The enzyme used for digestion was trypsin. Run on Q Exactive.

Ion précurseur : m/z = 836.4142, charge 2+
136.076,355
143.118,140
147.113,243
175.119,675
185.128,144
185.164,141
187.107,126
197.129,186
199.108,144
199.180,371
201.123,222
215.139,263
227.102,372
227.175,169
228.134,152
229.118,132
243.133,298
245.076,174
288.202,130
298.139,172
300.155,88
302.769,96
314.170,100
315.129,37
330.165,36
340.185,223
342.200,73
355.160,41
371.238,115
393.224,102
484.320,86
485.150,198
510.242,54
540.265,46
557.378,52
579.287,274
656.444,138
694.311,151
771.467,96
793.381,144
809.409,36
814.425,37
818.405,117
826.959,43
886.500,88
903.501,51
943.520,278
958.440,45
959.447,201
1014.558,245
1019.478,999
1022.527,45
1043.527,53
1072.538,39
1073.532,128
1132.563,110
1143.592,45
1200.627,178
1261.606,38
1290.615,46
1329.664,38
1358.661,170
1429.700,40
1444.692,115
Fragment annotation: 175.12 is y1, 393.22 is y3, 579.29 is y5, 694.31 is y6, 793.38 is y7, 1019.48 is y9, 510.24 is y9 2+, 1132.56 is y10, 1261.61 is y11, 1358.66 is y12, 1429.70 is y13, 243.13 is b2, 314.17 is b3, 540.27 is b5, 215.14 is a2, 298.14 is internal APE, 340.19 is internal PEL
Proposed peptide: VE(+14.02)APELPEVDADFAR
Estimated probability: 0.85
PTMs: methylation on E2; Chemical formula: C74H114N18O26; Calculated monoisotopic mass: 1670.8152 Da; Mass error: -0.8 ppm; Intensity explained: 39%; Order not fixed by the main ion series: V1-E2, P7-E8, A11-D12, F13-A14